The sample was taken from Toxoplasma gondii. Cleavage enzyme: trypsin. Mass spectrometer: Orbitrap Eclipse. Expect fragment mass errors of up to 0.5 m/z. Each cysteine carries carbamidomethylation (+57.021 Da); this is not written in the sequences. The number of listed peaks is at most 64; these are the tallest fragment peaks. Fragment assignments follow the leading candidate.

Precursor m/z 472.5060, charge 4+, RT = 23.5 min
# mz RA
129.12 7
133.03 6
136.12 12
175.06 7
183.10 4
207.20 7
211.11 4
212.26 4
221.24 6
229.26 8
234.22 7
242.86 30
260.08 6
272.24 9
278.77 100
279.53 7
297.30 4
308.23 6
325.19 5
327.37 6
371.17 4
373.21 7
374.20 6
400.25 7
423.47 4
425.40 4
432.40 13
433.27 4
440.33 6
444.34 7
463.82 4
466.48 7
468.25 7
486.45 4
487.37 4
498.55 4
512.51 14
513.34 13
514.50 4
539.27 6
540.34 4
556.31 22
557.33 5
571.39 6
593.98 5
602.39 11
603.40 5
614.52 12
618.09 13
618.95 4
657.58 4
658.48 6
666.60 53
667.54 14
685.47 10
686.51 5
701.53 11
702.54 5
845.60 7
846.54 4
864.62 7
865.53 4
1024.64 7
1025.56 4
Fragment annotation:
ion	m/z
y1 +R	175.06
y2 +P	272.24
y3 +K	400.25
y5 +TL	614.52
y6 +S	701.53
y7 +Y	864.62
y8 +C	1024.64
y10²⁺ +PL	618.09
y11²⁺ +P	666.60
b4	556.31
b4²⁺	278.77
b7²⁺ +PPL	432.40
b8²⁺ +C	512.51
b9²⁺ +Y	593.98
a1	129.12
imm. Y	136.12
b4 M+1	557.33
y6 M+1	702.54
y7 M+1	865.53
y8 M+1	1025.56
Best match: RRQDPPLCYSTLKPR (confident)
PTMs: only the fixed ones | Formula: C81H135N27O23S | Explained intensity: 53% | Cleavages seen: 9 of 14 | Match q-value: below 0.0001 | Stretches of unproven order: R1-D4, P6-L7, T11-L12